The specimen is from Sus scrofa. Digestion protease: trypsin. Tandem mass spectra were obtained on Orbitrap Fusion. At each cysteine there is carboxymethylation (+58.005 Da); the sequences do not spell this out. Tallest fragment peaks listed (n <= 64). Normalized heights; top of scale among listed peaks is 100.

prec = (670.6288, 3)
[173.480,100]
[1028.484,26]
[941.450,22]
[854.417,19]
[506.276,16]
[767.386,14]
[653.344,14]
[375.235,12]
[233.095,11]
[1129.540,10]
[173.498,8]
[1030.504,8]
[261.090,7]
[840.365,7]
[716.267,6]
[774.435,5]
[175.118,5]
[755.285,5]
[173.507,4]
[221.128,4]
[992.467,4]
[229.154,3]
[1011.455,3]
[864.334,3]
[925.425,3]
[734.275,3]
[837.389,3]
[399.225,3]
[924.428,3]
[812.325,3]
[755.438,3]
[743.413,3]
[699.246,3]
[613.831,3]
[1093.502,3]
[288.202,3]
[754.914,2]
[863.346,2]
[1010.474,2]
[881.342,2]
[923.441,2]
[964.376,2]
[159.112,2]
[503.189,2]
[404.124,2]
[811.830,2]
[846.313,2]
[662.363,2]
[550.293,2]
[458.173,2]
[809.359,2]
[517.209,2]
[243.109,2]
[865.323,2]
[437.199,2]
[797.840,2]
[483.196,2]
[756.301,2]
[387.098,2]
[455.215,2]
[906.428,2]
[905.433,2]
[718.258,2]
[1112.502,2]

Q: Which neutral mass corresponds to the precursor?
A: Computed: 2008.865 Da. Method: (m/z − 1.00728) × 3.

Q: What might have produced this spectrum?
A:
1. VCNGASGSFTSSSNFMSIR	0.99

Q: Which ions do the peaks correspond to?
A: [(1028.484, "y9"), (941.450, "y8"), (854.417, "y7"), (506.276, "y4"), (767.386, "y6"), (653.344, "y5"), (375.235, "y3"), (233.095, "a2"), (1129.540, "y10"), (261.090, "b2"), (716.267, "b8-H2O"), (175.118, "y1"), (1011.455, "y9-NH3"), (925.425, "y8-NH3 13C"), (734.275, "b8"), (837.389, "y7-NH3"), (924.428, "y8-NH3"), (288.202, "y2"), (1010.474, "y9-H2O"), (881.342, "b9"), (923.441, "y8-H2O"), (964.376, "b10-H2O"), (503.189, "b5"), (404.124, "CNGA internal"), (243.109, "NGA internal"), (1112.502, "y10-NH3")]

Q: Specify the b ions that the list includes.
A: b2, b5, b8 and b9.

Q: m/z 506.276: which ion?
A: That peak, m/z 506.276, is y4: the last 4 residues (MSIR), charge 1+.